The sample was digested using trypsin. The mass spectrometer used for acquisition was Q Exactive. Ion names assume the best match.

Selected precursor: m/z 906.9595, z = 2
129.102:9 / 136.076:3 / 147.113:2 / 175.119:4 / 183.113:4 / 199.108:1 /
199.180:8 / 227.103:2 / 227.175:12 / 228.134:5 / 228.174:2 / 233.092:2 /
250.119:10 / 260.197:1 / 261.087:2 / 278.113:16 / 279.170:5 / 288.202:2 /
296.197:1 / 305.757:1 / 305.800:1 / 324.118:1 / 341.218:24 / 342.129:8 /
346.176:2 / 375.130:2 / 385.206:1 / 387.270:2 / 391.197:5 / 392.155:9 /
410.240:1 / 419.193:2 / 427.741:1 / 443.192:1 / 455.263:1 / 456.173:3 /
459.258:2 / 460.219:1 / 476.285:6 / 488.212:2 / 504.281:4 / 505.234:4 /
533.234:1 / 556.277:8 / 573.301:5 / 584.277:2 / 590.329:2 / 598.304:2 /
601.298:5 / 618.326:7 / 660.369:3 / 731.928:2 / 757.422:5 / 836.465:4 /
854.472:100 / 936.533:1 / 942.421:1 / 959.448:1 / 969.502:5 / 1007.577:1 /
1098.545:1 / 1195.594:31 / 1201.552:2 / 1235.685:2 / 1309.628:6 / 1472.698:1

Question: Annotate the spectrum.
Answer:
175.119  y1
288.202  y2
387.270  y3
660.369  y6
757.422  y7
854.472  y8
427.741  y8^2
969.502  y9
1098.545  y10
1195.594  y11
598.304  y11^2
1309.628  y12
1472.698  y13
227.175  b2
341.218  b3
504.281  b4
618.326  b5
959.448  b8
836.465  y8-H2O
601.298  b5-NH3
942.421  b8-NH3
199.180  a2
476.285  a4
590.329  a5
199.108  internal-PE-CO
227.103  internal-PE
228.134  internal-LN
250.119  internal-NY-CO
278.113  internal-NY
324.118  internal-PED-H2O
342.129  internal-PED
391.197  internal-LNY
392.155  internal-NYN
456.173  internal-NPED
136.076  imm Y

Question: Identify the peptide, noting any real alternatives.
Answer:
1. LLNYNPEDPPGSEVLR: 99%

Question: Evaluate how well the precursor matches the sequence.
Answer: Compared with the calculated m/z (906.9600), the error amounts to -0.5 ppm.

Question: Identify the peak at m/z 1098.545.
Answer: m/z 1098.545 corresponds to y10, i.e. the last 10 residues (EDPPGSEVLR), charge 1+.

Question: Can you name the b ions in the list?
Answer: b2, b3, b4, b5 and b8.